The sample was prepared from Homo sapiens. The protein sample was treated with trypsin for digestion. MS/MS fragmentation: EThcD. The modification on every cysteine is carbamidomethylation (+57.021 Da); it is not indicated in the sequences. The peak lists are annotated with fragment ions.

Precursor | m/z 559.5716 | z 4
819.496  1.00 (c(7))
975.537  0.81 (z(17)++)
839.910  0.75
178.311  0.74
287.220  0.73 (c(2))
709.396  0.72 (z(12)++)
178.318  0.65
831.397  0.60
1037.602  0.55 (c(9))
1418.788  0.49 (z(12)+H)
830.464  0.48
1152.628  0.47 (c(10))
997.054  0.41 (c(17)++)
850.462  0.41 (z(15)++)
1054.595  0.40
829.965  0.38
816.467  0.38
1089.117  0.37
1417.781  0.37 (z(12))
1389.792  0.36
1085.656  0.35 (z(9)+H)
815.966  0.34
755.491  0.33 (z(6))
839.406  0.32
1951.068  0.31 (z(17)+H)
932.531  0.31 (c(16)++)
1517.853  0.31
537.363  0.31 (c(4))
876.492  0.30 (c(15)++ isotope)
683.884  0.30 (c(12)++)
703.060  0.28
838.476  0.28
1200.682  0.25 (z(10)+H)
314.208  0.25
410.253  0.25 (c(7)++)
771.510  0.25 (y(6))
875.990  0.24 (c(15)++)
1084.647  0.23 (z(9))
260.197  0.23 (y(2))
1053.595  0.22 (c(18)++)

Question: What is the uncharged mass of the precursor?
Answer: The m/z less the proton mass (1.00728), all multiplied by 4, is 2234.257 Da.

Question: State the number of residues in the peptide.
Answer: The peptide is 19 residues long.

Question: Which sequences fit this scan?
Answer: IRHIQPGAFDTLDRLLELK
How sure: confident
Runners-up: none

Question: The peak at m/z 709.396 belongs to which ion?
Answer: The ion z(12)++ accounts for m/z 709.396: the last 12 residues (AFDTLDRLLELK), charge 2+.